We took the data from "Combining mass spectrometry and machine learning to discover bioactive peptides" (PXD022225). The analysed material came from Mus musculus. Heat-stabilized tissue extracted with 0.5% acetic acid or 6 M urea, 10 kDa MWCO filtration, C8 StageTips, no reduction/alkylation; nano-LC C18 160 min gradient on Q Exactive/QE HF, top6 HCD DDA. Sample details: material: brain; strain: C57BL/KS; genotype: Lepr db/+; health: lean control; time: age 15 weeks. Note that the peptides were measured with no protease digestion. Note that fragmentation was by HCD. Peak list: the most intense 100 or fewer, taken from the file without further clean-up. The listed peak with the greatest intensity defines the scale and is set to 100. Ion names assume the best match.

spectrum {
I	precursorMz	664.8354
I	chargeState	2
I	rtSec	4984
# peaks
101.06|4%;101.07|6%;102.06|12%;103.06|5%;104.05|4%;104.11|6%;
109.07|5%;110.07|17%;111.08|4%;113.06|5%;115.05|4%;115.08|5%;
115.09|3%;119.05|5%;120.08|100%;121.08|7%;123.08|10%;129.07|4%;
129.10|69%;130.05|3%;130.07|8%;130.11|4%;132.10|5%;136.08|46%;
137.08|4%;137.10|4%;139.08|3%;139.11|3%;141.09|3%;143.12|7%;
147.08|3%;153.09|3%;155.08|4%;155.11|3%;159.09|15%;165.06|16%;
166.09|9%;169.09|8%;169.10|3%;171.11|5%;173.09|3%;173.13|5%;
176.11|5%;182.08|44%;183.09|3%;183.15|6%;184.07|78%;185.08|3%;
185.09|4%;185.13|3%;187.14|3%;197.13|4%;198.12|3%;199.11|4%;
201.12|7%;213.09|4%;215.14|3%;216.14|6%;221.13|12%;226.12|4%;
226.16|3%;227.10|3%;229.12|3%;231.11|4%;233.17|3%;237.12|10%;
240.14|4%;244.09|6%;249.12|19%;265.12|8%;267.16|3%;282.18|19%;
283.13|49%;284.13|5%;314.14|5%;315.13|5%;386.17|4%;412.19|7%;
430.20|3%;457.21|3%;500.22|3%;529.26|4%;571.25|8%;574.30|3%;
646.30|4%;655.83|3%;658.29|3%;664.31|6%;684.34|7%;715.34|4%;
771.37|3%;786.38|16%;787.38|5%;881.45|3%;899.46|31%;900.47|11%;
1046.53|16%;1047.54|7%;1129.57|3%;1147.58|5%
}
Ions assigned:
y1+ +Y	182.08
y2+ +T	283.13
y3+ +F	430.20
b2+ +KS	216.14
b5+ +PTD	529.26
b6+ +W	715.34
b7+ +A	786.38
b8+ +L	899.46
b9+ +F	1046.53
b10+ +T	1147.58
b10++	574.30
y2-H2O+	265.12
y3-H2O+	412.19
b2-H2O+	198.12
b2-NH3+	199.11
b8-H2O+	881.45
b10-H2O+	1129.57
p-H2O++	655.83
int SP	185.09
int AL	185.13
int FT-CO	221.13
int FT-H2O	231.11
int FT	249.12
int PTD	314.14
int PTDW	500.22
int PTDWA	571.25
int PTDWAL	684.34
imm(F)	120.08
imm(Y)	136.08
imm(W)	159.09
imm(F) 13C	121.08
imm(Y) 13C	137.08
y1+ 13C	183.09
y2+ 13C	284.13
b7+ 13C	787.38
b8+ 13C	900.47
b9+ 13C	1047.54
Assignment: KSPTDWALFTY (confidence 0.99)
Calculated monoisotopic mass: 1327.6449 Da
Backbone bonds with an ion: 7 of 10
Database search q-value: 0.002
From protein: Drebrin-like protein (Dbnl, Q62418)
Protein's organism: Mus musculus
Residues whose order the peaks leave open: K1-S2, P3-D5